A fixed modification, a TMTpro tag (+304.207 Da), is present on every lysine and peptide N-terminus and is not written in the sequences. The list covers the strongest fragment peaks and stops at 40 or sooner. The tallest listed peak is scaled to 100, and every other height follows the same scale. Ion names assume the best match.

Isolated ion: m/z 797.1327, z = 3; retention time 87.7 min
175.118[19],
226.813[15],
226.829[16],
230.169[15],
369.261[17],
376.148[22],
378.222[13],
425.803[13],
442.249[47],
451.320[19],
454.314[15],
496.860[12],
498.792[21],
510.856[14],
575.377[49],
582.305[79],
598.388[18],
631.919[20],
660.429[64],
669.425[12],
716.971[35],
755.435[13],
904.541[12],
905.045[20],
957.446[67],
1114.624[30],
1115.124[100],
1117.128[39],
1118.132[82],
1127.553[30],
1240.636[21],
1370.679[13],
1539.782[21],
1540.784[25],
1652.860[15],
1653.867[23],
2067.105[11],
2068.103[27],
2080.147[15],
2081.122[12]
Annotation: 175.118 (y1), 369.261 (b1++), 376.148 (internal-PYD), 425.803 (b2++), 454.314 (b3++), 510.856 (b4++), 575.377 (b5++), 582.305 (y4), 631.919 (b6++), 660.429 (b7++), 716.971 (b8++), 904.541 (b11++), 905.045 (b11++ M+1), 957.446 (y7), 1127.553 (y9), 1240.636 (y10), 1539.782 (y13), 1540.784 (y13 M+1), 1652.860 (y14), 1653.867 (y14 M+1)
Hits:
#1 KIGLELGLPYDMLYR (confidence 0.99)
Mods: only the fixed ones
Theoretical neutral mass: 2388.3736 Da
Share of listed intensity explained: 52%
Bond coverage: 10 of 14
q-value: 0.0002
Stretches of unproven order: P9-D11, M12-Y14

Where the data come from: Digestion enzyme: trypsin. Run on Orbitrap Fusion Lumos.